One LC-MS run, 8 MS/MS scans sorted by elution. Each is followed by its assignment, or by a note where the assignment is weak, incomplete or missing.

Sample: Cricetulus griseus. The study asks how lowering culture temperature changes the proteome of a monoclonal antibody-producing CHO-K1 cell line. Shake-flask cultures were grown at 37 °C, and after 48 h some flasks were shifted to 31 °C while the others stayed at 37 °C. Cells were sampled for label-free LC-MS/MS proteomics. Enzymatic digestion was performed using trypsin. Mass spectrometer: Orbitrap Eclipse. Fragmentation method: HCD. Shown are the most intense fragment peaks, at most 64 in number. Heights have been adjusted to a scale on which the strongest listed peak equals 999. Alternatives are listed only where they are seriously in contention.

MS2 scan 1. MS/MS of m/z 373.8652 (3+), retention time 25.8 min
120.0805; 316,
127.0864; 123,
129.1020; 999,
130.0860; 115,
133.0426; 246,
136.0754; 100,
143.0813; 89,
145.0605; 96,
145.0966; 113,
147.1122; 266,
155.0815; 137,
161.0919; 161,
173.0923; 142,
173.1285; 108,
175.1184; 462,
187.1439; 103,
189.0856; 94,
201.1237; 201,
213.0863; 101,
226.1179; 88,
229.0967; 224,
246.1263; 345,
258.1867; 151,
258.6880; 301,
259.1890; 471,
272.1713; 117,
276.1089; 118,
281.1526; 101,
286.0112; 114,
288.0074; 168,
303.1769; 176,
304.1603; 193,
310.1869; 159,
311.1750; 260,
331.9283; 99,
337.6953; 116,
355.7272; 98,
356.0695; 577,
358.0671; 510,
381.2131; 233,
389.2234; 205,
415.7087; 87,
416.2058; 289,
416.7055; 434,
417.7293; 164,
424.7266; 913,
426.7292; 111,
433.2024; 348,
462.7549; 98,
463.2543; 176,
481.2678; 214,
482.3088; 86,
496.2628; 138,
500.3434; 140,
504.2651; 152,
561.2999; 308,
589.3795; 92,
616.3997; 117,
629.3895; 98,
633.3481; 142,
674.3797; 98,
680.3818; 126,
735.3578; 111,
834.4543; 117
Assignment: STPGPALSHPR
Estimated confidence: likely
What each peak is:
120.0805; 316 ?,
127.0864; 123 ?,
129.1020; 999 ?,
130.0860; 115 ?,
133.0426; 246 ?,
136.0754; 100 ?,
143.0813; 89 ?,
145.0605; 96 ?,
145.0966; 113 ?,
147.1122; 266 ?,
155.0815; 137 ?,
161.0919; 161 a2,
173.0923; 142 ?,
173.1285; 108 ?,
175.1184; 462 y1,
187.1439; 103 ?,
189.0856; 94 b2,
201.1237; 201 ?,
213.0863; 101 ?,
226.1179; 88 ?,
229.0967; 224 ?,
246.1263; 345 ?,
258.1867; 151 ?,
258.6880; 301 ?,
259.1890; 471 ?,
272.1713; 117 y2,
276.1089; 118 ?,
281.1526; 101 ?,
286.0112; 114 ?,
288.0074; 168 ?,
303.1769; 176 ?,
304.1603; 193 ?,
310.1869; 159 ?,
311.1750; 260 y9³⁺,
331.9283; 99 ?,
337.6953; 116 ?,
355.7272; 98 ?,
356.0695; 577 ?,
358.0671; 510 ?,
381.2131; 233 ?,
389.2234; 205 y7²⁺,
415.7087; 87 b9-H2O²⁺,
416.2058; 289 ?,
416.7055; 434 ?,
417.7293; 164 y8²⁺,
424.7266; 913 ?,
426.7292; 111 ?,
433.2024; 348 ?,
462.7549; 98 ?,
463.2543; 176 ?,
481.2678; 214 ?,
482.3088; 86 ?,
496.2628; 138 y4,
500.3434; 140 ?,
504.2651; 152 ?,
561.2999; 308 ?,
589.3795; 92 ?,
616.3997; 117 ?,
629.3895; 98 ?,
633.3481; 142 ?,
674.3797; 98 ?,
680.3818; 126 y6,
735.3578; 111 ?,
834.4543; 117 y8

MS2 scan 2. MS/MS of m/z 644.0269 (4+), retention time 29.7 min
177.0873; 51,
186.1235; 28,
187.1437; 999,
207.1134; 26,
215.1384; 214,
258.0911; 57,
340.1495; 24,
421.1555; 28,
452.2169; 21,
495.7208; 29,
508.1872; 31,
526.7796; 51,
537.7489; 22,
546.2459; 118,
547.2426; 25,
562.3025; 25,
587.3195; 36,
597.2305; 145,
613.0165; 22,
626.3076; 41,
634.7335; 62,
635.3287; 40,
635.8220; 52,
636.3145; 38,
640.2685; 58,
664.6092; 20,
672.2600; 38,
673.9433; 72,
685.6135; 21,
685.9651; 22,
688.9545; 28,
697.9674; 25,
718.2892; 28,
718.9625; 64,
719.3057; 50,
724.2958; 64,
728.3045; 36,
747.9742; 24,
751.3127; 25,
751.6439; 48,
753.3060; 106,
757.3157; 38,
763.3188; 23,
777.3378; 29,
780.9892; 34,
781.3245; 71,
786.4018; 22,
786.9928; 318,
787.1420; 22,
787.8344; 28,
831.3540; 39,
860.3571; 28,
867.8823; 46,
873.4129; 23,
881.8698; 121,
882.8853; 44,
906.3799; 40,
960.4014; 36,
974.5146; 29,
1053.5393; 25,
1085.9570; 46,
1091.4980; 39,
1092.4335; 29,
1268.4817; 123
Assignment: TLTSGGHAEHEGKPYC[Carbamidomethyl]NHPC[Carbamidomethyl]YSA
Estimated confidence: probable
PTMs: carbamidomethylation on C16 and carbamidomethylation on C20
Monoisotopic mass: 2572.0860 Da
Share of listed intensity explained: 58%
Backbone bonds with an ion: 9 of 22
What each peak is:
177.0873; 51 y2,
186.1235; 28 int GK,
187.1437; 999 a2,
207.1134; 26 ?,
215.1384; 214 b2,
258.0911; 57 int PC[Carbamidomethyl],
340.1495; 24 y3,
421.1555; 28 int PYC[Carbamidomethyl],
452.2169; 21 ?,
495.7208; 29 ?,
508.1872; 31 int PC[Carbamidomethyl]YS,
526.7796; 51 ?,
537.7489; 22 ?,
546.2459; 118 ?,
547.2426; 25 ?,
562.3025; 25 ?,
587.3195; 36 ?,
597.2305; 145 y5,
613.0165; 22 ?,
626.3076; 41 ?,
634.7335; 62 y10²⁺,
635.3287; 40 ?,
635.8220; 52 ?,
636.3145; 38 b7-H2O,
640.2685; 58 ?,
664.6092; 20 ?,
672.2600; 38 ?,
673.9433; 72 ?,
685.6135; 21 ?,
685.9651; 22 ?,
688.9545; 28 ?,
697.9674; 25 ?,
718.2892; 28 y12-H2O²⁺,
718.9625; 64 ?,
719.3057; 50 ?,
724.2958; 64 y19³⁺,
728.3045; 36 ?,
747.9742; 24 ?,
751.3127; 25 ?,
751.6439; 48 ?,
753.3060; 106 y20³⁺,
757.3157; 38 ?,
763.3188; 23 ?,
777.3378; 29 ?,
780.9892; 34 ?,
781.3245; 71 ?,
786.4018; 22 ?,
786.9928; 318 y21³⁺,
787.1420; 22 ?,
787.8344; 28 ?,
831.3540; 39 ?,
860.3571; 28 y14²⁺,
867.8823; 46 ?,
873.4129; 23 ?,
881.8698; 121 ?,
882.8853; 44 ?,
906.3799; 40 ?,
960.4014; 36 y16²⁺,
974.5146; 29 ?,
1053.5393; 25 ?,
1085.9570; 46 y19²⁺,
1091.4980; 39 ?,
1092.4335; 29 ?,
1268.4817; 123 y10

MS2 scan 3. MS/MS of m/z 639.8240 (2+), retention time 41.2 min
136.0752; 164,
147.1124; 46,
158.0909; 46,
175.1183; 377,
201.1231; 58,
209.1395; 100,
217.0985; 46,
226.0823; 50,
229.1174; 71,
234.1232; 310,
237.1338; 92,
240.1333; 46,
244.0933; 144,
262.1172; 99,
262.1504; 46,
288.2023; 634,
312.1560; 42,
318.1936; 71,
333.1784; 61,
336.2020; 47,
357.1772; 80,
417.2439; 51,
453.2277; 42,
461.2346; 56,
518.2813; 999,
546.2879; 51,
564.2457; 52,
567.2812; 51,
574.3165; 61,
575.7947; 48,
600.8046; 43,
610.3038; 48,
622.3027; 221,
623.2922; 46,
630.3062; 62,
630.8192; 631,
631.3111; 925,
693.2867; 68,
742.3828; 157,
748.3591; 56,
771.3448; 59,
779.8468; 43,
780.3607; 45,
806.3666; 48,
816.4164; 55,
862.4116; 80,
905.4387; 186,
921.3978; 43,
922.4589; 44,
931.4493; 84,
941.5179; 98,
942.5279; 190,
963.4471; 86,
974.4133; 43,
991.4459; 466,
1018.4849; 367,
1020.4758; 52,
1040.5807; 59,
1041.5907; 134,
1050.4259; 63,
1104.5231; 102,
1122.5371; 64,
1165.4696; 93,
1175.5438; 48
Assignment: QDIYGREELR
Estimated confidence: confident
PTMs: none
Monoisotopic mass: 1277.6364 Da
Share of listed intensity explained: 63%
Backbone bonds with an ion: 7 of 9
What each peak is:
136.0752; 164 imm Y,
147.1124; 46 ?,
158.0909; 46 y1-NH3,
175.1183; 377 y1,
201.1231; 58 int DI-CO,
209.1395; 100 ?,
217.0985; 46 ?,
226.0823; 50 b2-H2O,
229.1174; 71 int DI,
234.1232; 310 ?,
237.1338; 92 ?,
240.1333; 46 ?,
244.0933; 144 b2,
262.1172; 99 ?,
262.1504; 46 ?,
288.2023; 634 y2,
312.1560; 42 ?,
318.1936; 71 ?,
333.1784; 61 ?,
336.2020; 47 ?,
357.1772; 80 b3,
417.2439; 51 y3,
453.2277; 42 y7-NH3²⁺,
461.2346; 56 ?,
518.2813; 999 y8²⁺,
546.2879; 51 y4,
564.2457; 52 ?,
567.2812; 51 y9-NH3²⁺,
574.3165; 61 ?,
575.7947; 48 y9²⁺,
600.8046; 43 ?,
610.3038; 48 ?,
622.3027; 221 ?,
623.2922; 46 ?,
630.3062; 62 ?,
630.8192; 631 p-H2O²⁺,
631.3111; 925 p-NH3²⁺,
693.2867; 68 ?,
742.3828; 157 y6-NH3,
748.3591; 56 ?,
771.3448; 59 ?,
779.8468; 43 ?,
780.3607; 45 ?,
806.3666; 48 ?,
816.4164; 55 ?,
862.4116; 80 b7,
905.4387; 186 y7-NH3,
921.3978; 43 ?,
922.4589; 44 ?,
931.4493; 84 ?,
941.5179; 98 ?,
942.5279; 190 ?,
963.4471; 86 a8,
974.4133; 43 b8-NH3,
991.4459; 466 b8,
1018.4849; 367 ?,
1020.4758; 52 ?,
1040.5807; 59 ?,
1041.5907; 134 ?,
1050.4259; 63 ?,
1104.5231; 102 b9,
1122.5371; 64 ?,
1165.4696; 93 ?,
1175.5438; 48 ?

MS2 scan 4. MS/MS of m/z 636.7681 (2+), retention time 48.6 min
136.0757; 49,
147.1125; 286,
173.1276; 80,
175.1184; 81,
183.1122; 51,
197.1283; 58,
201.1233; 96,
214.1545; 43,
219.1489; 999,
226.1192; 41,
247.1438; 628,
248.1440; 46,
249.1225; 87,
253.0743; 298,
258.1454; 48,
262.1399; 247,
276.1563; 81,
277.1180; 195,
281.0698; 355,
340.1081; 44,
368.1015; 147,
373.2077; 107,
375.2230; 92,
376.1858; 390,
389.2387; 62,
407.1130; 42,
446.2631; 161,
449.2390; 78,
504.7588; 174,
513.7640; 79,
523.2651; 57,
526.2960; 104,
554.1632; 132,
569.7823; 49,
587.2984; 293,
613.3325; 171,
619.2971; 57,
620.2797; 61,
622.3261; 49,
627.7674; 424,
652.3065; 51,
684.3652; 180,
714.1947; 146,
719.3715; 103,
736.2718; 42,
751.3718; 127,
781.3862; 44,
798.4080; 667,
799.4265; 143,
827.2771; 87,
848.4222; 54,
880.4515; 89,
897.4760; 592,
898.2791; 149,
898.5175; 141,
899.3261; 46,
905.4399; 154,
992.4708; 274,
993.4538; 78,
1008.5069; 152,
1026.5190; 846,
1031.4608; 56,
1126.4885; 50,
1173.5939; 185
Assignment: C[Pyro-carbamidomethyl]HSGEC[Carbamidomethyl]IALDK
Estimated confidence: likely
What each peak is:
136.0757; 49 ?,
147.1125; 286 y1,
173.1276; 80 ?,
175.1184; 81 ?,
183.1122; 51 ?,
197.1283; 58 ?,
201.1233; 96 ?,
214.1545; 43 ?,
219.1489; 999 ?,
226.1192; 41 ?,
247.1438; 628 ?,
248.1440; 46 ?,
249.1225; 87 ?,
253.0743; 298 a2,
258.1454; 48 ?,
262.1399; 247 y2,
276.1563; 81 ?,
277.1180; 195 ?,
281.0698; 355 b2,
340.1081; 44 a3,
368.1015; 147 b3,
373.2077; 107 ?,
375.2230; 92 y3,
376.1858; 390 ?,
389.2387; 62 ?,
407.1130; 42 b4-H2O,
446.2631; 161 y4,
449.2390; 78 ?,
504.7588; 174 ?,
513.7640; 79 ?,
523.2651; 57 ?,
526.2960; 104 ?,
554.1632; 132 b5,
569.7823; 49 ?,
587.2984; 293 ?,
613.3325; 171 ?,
619.2971; 57 ?,
620.2797; 61 ?,
622.3261; 49 ?,
627.7674; 424 p-H2O²⁺,
652.3065; 51 ?,
684.3652; 180 ?,
714.1947; 146 b6,
719.3715; 103 y6,
736.2718; 42 ?,
751.3718; 127 ?,
781.3862; 44 ?,
798.4080; 667 ?,
799.4265; 143 ?,
827.2771; 87 b7,
848.4222; 54 y7,
880.4515; 89 ?,
897.4760; 592 ?,
898.2791; 149 ?,
898.5175; 141 ?,
899.3261; 46 ?,
905.4399; 154 y8,
992.4708; 274 y9,
993.4538; 78 ?,
1008.5069; 152 ?,
1026.5190; 846 ?,
1031.4608; 56 ?,
1126.4885; 50 ?,
1173.5939; 185 ?

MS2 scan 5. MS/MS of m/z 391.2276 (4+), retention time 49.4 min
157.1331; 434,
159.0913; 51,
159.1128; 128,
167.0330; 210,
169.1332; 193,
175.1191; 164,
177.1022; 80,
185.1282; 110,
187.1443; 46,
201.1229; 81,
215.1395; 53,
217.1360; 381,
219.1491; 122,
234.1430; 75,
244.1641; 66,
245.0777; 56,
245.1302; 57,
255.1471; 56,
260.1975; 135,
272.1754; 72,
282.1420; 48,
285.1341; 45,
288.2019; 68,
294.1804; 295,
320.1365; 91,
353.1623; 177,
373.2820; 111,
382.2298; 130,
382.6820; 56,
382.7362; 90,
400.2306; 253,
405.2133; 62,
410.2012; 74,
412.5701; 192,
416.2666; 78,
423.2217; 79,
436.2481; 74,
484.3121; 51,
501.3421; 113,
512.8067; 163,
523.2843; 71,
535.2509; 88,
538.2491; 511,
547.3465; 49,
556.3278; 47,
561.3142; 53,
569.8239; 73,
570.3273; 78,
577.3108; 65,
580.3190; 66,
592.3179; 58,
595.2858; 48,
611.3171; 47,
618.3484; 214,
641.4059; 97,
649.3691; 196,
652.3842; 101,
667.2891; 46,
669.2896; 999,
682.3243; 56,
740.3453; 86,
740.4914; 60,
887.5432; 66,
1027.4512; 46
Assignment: ALAAPNHFVLKPQR
Estimated confidence: confident
PTMs: none
Monoisotopic mass: 1560.8889 Da
Share of listed intensity explained: 25%
Backbone bonds with an ion: 9 of 13
What each peak is:
157.1331; 434 a2,
159.0913; 51 ?,
159.1128; 128 ?,
167.0330; 210 ?,
169.1332; 193 ?,
175.1191; 164 y1,
177.1022; 80 ?,
185.1282; 110 b2,
187.1443; 46 ?,
201.1229; 81 ?,
215.1395; 53 ?,
217.1360; 381 ?,
219.1491; 122 ?,
234.1430; 75 ?,
244.1641; 66 ?,
245.0777; 56 ?,
245.1302; 57 ?,
255.1471; 56 ?,
260.1975; 135 ?,
272.1754; 72 ?,
282.1420; 48 ?,
285.1341; 45 ?,
288.2019; 68 ?,
294.1804; 295 ?,
320.1365; 91 ?,
353.1623; 177 ?,
373.2820; 111 ?,
382.2298; 130 ?,
382.6820; 56 ?,
382.7362; 90 ?,
400.2306; 253 y3,
405.2133; 62 ?,
410.2012; 74 ?,
412.5701; 192 y10³⁺,
416.2666; 78 ?,
423.2217; 79 ?,
436.2481; 74 y11³⁺,
484.3121; 51 ?,
501.3421; 113 ?,
512.8067; 163 y8²⁺,
523.2843; 71 ?,
535.2509; 88 ?,
538.2491; 511 ?,
547.3465; 49 ?,
556.3278; 47 ?,
561.3142; 53 y9-NH3²⁺,
569.8239; 73 y9²⁺,
570.3273; 78 y9²⁺ M+1,
577.3108; 65 ?,
580.3190; 66 ?,
592.3179; 58 ?,
595.2858; 48 ?,
611.3171; 47 ?,
618.3484; 214 y10²⁺,
641.4059; 97 y5,
649.3691; 196 ?,
652.3842; 101 ?,
667.2891; 46 ?,
669.2896; 999 ?,
682.3243; 56 ?,
740.3453; 86 ?,
740.4914; 60 ?,
887.5432; 66 y7,
1027.4512; 46 ?

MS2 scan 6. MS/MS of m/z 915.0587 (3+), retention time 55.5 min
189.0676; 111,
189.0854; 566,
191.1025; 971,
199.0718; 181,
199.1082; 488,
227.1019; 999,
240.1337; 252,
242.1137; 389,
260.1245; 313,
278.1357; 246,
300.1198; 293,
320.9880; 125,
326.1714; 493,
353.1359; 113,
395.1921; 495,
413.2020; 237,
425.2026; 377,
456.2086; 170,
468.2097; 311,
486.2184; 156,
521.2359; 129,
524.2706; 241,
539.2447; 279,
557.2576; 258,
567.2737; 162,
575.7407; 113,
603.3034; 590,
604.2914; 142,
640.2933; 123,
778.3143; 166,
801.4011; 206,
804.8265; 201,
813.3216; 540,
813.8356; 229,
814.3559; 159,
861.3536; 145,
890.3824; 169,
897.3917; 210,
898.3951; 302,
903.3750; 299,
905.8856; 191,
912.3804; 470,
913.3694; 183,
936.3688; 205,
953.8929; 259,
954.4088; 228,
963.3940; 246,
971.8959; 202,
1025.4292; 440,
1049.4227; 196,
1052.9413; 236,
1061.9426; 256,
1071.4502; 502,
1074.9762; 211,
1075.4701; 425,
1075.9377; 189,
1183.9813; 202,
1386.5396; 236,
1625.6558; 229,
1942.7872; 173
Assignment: ESTPAATN[Deamidated]GC[Carbamidomethyl]TGDANGHTQAPTPEVSTA
Estimated confidence: possible
Close rivals: ESTPAATNGC[Carbamidomethyl]TGDAN[Deamidated]GHTQAPTPEVSTA - unlikely
The peaks do not settle the modification site.
What each peak is, assuming the first:
189.0676; 111 ?,
189.0854; 566 a2,
191.1025; 971 y2,
199.0718; 181 b2-H2O,
199.1082; 488 ?,
227.1019; 999 ?,
240.1337; 252 int PAA,
242.1137; 389 ?,
260.1245; 313 y3-H2O,
278.1357; 246 y3,
300.1198; 293 b3-H2O,
320.9880; 125 ?,
326.1714; 493 int PEV,
353.1359; 113 ?,
395.1921; 495 ?,
413.2020; 237 int PEVS,
425.2026; 377 int PTPE,
456.2086; 170 int PAATN[Deamidated],
468.2097; 311 b5-H2O,
486.2184; 156 b5,
521.2359; 129 ?,
524.2706; 241 int PTPEV,
539.2447; 279 b6-H2O,
557.2576; 258 b6,
567.2737; 162 ?,
575.7407; 113 ?,
603.3034; 590 y6,
604.2914; 142 ?,
640.2933; 123 b7-H2O,
778.3143; 166 ?,
801.4011; 206 y8,
804.8265; 201 ?,
813.3216; 540 b9-NH3,
813.8356; 229 ?,
814.3559; 159 ?,
861.3536; 145 ?,
890.3824; 169 ?,
897.3917; 210 ?,
898.3951; 302 ?,
903.3750; 299 ?,
905.8856; 191 ?,
912.3804; 470 ?,
913.3694; 183 ?,
936.3688; 205 b19²⁺,
953.8929; 259 ?,
954.4088; 228 ?,
963.3940; 246 b20-NH3²⁺,
971.8959; 202 b20²⁺,
1025.4292; 440 ?,
1049.4227; 196 ?,
1052.9413; 236 ?,
1061.9426; 256 b22-H2O²⁺,
1071.4502; 502 ?,
1074.9762; 211 ?,
1075.4701; 425 ?,
1075.9377; 189 ?,
1183.9813; 202 b24²⁺,
1386.5396; 236 ?,
1625.6558; 229 ?,
1942.7872; 173 b20

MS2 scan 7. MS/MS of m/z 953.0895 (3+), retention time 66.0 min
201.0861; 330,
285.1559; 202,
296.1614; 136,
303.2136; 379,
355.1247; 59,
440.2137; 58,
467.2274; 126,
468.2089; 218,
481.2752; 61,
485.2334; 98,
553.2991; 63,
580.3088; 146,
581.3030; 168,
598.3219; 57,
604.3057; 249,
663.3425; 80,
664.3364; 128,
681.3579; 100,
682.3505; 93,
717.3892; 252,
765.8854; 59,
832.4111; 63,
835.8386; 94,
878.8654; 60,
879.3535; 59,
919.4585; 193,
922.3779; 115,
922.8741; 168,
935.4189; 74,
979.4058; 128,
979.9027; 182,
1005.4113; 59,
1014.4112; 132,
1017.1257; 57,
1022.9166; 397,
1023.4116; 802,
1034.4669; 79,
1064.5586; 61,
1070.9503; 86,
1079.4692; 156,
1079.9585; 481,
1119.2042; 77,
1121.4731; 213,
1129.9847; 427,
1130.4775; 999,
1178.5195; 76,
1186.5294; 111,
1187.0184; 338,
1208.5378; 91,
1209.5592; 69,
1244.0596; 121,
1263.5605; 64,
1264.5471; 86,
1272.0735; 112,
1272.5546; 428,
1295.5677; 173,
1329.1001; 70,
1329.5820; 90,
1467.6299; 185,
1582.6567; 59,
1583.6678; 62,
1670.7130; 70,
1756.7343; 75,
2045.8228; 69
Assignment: EALGNLTISN[Deamidated]SSSDGDSSSDSDIGEDKR
Estimated confidence: likely
Close rivals: EALGNLTISNSSSDGDSSSDSDIGEDKR as its M+1 isotope - unlikely
Either deamidation, or the instrument picked a heavier isotope.
What each peak is, assuming the first:
201.0861; 330 b2,
285.1559; 202 int LGN,
296.1614; 136 b3-H2O,
303.2136; 379 y2,
355.1247; 59 ?,
440.2137; 58 ?,
467.2274; 126 b5-H2O,
468.2089; 218 b5-NH3,
481.2752; 61 ?,
485.2334; 98 b5,
553.2991; 63 ?,
580.3088; 146 b6-H2O,
581.3030; 168 b6-NH3,
598.3219; 57 b6,
604.3057; 249 y5,
663.3425; 80 ?,
664.3364; 128 ?,
681.3579; 100 b7-H2O,
682.3505; 93 b7-NH3,
717.3892; 252 y6,
765.8854; 59 ?,
832.4111; 63 y7,
835.8386; 94 ?,
878.8654; 60 y17²⁺,
879.3535; 59 ?,
919.4585; 193 y8,
922.3779; 115 y18²⁺,
922.8741; 168 y18²⁺ M+1,
935.4189; 74 ?,
979.4058; 128 ?,
979.9027; 182 y19²⁺,
1005.4113; 59 ?,
1014.4112; 132 y20-H2O²⁺,
1017.1257; 57 ?,
1022.9166; 397 ?,
1023.4116; 802 y20²⁺,
1034.4669; 79 y9,
1064.5586; 61 ?,
1070.9503; 86 y21-H2O²⁺,
1079.4692; 156 ?,
1079.9585; 481 y21²⁺,
1119.2042; 77 ?,
1121.4731; 213 y22-H2O²⁺,
1129.9847; 427 ?,
1130.4775; 999 y22²⁺,
1178.5195; 76 y23-NH3²⁺,
1186.5294; 111 ?,
1187.0184; 338 y23²⁺,
1208.5378; 91 y11,
1209.5592; 69 ?,
1244.0596; 121 y24²⁺,
1263.5605; 64 y25-H2O²⁺,
1264.5471; 86 ?,
1272.0735; 112 ?,
1272.5546; 428 y25²⁺,
1295.5677; 173 y12,
1329.1001; 70 y26²⁺,
1329.5820; 90 ?,
1467.6299; 185 y14,
1582.6567; 59 y15,
1583.6678; 62 y15 M+1,
1670.7130; 70 ?,
1756.7343; 75 y17,
2045.8228; 69 y20

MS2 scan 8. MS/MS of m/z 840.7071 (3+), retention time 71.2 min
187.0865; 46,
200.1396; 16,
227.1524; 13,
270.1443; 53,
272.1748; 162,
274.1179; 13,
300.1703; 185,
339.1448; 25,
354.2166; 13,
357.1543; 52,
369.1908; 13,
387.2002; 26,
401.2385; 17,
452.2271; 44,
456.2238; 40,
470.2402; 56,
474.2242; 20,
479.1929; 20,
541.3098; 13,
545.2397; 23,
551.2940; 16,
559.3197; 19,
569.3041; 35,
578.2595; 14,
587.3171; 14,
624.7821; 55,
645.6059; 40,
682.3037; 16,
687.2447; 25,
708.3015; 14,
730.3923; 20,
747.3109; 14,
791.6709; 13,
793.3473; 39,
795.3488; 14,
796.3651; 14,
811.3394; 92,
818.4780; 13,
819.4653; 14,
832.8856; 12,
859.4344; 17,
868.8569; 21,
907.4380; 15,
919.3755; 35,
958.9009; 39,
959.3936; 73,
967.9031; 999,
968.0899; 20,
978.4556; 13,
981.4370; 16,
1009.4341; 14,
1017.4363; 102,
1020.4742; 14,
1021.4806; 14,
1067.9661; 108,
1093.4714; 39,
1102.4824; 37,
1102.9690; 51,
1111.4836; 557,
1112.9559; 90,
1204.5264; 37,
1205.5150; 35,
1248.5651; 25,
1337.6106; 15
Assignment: AKTGGTYGEDLGADYN[Deamidated]LSQVC[Carbamidomethyl]DGK
Estimated confidence: unlikely
Close rivals: AKTGGTYGEDLGADYNLSQVC[Carbamidomethyl]DGK as its M+1 isotope - unlikely
Either deamidation, or the instrument picked a heavier isotope.
What each peak is, assuming the first:
187.0865; 46 ?,
200.1396; 16 b2,
227.1524; 13 ?,
270.1443; 53 ?,
272.1748; 162 ?,
274.1179; 13 ?,
300.1703; 185 ?,
339.1448; 25 ?,
354.2166; 13 ?,
357.1543; 52 ?,
369.1908; 13 ?,
387.2002; 26 ?,
401.2385; 17 ?,
452.2271; 44 ?,
456.2238; 40 ?,
470.2402; 56 ?,
474.2242; 20 ?,
479.1929; 20 y4,
541.3098; 13 ?,
545.2397; 23 ?,
551.2940; 16 ?,
559.3197; 19 ?,
569.3041; 35 ?,
578.2595; 14 y5,
587.3171; 14 ?,
624.7821; 55 ?,
645.6059; 40 ?,
682.3037; 16 ?,
687.2447; 25 ?,
708.3015; 14 ?,
730.3923; 20 ?,
747.3109; 14 ?,
791.6709; 13 ?,
793.3473; 39 y7,
795.3488; 14 ?,
796.3651; 14 ?,
811.3394; 92 ?,
818.4780; 13 ?,
819.4653; 14 ?,
832.8856; 12 ?,
859.4344; 17 ?,
868.8569; 21 ?,
907.4380; 15 ?,
919.3755; 35 ?,
958.9009; 39 ?,
959.3936; 73 ?,
967.9031; 999 ?,
968.0899; 20 ?,
978.4556; 13 ?,
981.4370; 16 ?,
1009.4341; 14 ?,
1017.4363; 102 ?,
1020.4742; 14 ?,
1021.4806; 14 ?,
1067.9661; 108 ?,
1093.4714; 39 ?,
1102.4824; 37 ?,
1102.9690; 51 ?,
1111.4836; 557 ?,
1112.9559; 90 ?,
1204.5264; 37 ?,
1205.5150; 35 ?,
1248.5651; 25 ?,
1337.6106; 15 ?